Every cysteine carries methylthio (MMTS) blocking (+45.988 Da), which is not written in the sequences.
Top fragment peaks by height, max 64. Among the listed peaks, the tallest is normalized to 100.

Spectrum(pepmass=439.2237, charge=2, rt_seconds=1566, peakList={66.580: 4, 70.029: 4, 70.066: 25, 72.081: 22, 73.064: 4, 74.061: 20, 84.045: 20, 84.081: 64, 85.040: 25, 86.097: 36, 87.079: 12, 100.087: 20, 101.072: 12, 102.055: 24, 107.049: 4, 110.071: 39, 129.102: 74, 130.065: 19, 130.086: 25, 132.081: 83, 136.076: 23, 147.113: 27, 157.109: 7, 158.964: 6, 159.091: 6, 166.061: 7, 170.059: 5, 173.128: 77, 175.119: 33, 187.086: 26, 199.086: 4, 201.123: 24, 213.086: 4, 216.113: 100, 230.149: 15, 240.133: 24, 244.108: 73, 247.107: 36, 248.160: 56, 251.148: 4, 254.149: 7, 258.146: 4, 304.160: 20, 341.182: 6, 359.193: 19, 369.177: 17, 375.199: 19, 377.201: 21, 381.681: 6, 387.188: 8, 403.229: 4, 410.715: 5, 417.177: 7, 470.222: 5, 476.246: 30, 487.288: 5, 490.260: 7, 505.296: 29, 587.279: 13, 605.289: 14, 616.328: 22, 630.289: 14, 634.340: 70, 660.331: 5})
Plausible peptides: {"GWEKETK": "high"}
PTMs: none | Elemental formula: C39H60N10O13 | Mass error: -1.5 ppm | From protein: Elongation factor 1-alpha (TEF1, P02994) | Species: Saccharomyces cerevisiae | Precursor neutral mass: 876.433 Da | Stretches of unproven order: none
Ions assigned:
- 74.061: Imm-T
- 84.045: Imm-E-H2O
- 84.081: Imm-K-NH3
- 102.055: Imm-E
- 129.102: y1-H2O
- 130.086: y1-NH3
- 147.113: y1
- 159.091: Imm-W
- 216.113: a2
- 230.149: y2-H2O
- 244.108: b2
- 248.160: y2
- 359.193: y3-H2O
- 369.177: internal-EKE-H2O
- 377.201: y3
- 387.188: internal-EKE
- 410.715: y6^2
- 487.288: y4-H2O
- 505.296: y4
- 616.328: y5-H2O
- 630.289: b5
- 634.340: y5

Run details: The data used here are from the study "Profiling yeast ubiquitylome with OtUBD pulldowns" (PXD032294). The sample derives from Saccharomyces cerevisiae. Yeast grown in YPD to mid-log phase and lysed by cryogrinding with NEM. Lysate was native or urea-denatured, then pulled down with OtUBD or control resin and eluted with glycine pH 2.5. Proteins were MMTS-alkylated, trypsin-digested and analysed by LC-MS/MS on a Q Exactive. Sample conditions: material: whole cell lysate, affinity pulldown eluate; medium: YPD; time: mid-exponential phase. Enzymatic digestion was performed using trypsin. Instrument for these spectra: Q Exactive.